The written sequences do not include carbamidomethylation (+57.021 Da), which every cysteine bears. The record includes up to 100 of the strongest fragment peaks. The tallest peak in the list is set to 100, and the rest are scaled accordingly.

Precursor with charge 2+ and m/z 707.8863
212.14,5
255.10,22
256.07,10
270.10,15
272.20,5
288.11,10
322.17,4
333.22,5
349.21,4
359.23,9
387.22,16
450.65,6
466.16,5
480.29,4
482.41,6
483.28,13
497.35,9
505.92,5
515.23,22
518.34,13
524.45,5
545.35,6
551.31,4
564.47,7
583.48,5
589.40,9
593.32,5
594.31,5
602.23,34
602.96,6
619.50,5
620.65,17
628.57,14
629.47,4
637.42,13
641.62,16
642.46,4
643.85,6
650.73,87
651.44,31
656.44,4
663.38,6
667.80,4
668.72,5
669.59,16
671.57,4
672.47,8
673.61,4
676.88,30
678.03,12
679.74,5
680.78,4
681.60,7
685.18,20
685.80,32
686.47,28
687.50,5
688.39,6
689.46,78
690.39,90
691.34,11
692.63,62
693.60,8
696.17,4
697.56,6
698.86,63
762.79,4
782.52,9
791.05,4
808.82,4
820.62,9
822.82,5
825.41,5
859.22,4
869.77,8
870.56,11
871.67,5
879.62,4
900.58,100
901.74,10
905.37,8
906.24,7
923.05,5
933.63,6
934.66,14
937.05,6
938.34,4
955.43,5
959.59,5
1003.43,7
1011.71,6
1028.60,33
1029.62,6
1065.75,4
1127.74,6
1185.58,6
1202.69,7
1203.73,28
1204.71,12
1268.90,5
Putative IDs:
  SSLVQPLTAGQWK (99%)
Elemental formula: C64H103N17O19
Share of listed intensity explained: 32%
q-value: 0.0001
Marked peaks:
270.10  b3-H2O+
288.11  b3+
333.22  y2+
359.23  a4+
387.22  b4+
497.35  b5-H2O+
515.23  b5+
518.34  y4+
589.40  y5+
594.31  b6-H2O+
690.39  y6+
691.34  y6+ isotope
698.86  prec-H2O++
900.58  y8+
901.74  y8+ isotope
1028.60  y9+
1029.62  y9+ isotope
1127.74  y10+

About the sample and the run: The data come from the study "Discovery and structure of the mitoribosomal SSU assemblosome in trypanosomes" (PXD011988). Taxonomy: Trypanosoma brucei brucei TREU927. Conditions of this sample: strain: TREU927; material: affinity-purified mitoribosomal small subunit assembly intermediate. Digestion: trypsin. Acquisition was done on LTQ Orbitrap Elite. Fragment masses are of low resolution, good to about 0.5 m/z.